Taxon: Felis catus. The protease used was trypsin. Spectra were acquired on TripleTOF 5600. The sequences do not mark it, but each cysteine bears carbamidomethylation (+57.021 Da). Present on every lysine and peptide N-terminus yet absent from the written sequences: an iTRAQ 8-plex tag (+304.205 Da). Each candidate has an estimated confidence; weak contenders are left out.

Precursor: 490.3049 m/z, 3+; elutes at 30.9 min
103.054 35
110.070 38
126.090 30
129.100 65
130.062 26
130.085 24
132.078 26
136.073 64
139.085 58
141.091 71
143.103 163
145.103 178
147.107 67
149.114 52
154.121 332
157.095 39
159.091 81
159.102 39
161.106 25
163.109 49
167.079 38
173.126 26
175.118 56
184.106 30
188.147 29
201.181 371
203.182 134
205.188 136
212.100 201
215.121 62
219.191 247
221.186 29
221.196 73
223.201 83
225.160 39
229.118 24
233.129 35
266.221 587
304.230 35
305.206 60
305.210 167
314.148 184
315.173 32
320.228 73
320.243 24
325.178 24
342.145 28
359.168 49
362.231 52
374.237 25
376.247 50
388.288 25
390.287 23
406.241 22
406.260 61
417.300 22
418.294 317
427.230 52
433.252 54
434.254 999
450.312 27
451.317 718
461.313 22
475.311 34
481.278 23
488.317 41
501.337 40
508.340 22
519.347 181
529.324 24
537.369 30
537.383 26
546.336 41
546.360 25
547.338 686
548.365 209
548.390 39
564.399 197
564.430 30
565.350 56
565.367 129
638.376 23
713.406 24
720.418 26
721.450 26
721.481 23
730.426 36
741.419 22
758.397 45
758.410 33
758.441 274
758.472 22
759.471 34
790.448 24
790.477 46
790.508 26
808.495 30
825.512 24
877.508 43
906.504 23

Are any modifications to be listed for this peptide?
No, nothing to report.

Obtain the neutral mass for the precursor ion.
1467.893 Da = 3 × (m/z − 1.00728).

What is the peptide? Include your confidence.
ELPNFLK - 99%

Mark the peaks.
305.210 is intact tag, 359.168 is int(PNF), 406.260 is a1, 434.254 is b1, 451.317 is y1, 519.347 is a2, 529.324 is b2-H2O, 547.338 is b2, 564.399 is y2, 825.512 is y4

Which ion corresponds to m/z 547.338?
The annotation at m/z 547.338 is b2, which stands for the first 2 residues (EL), charge 1+.

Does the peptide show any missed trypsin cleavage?
Zero.

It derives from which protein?
Protein S100-A9 (A0ABI7X6K8), residues 120 to 126.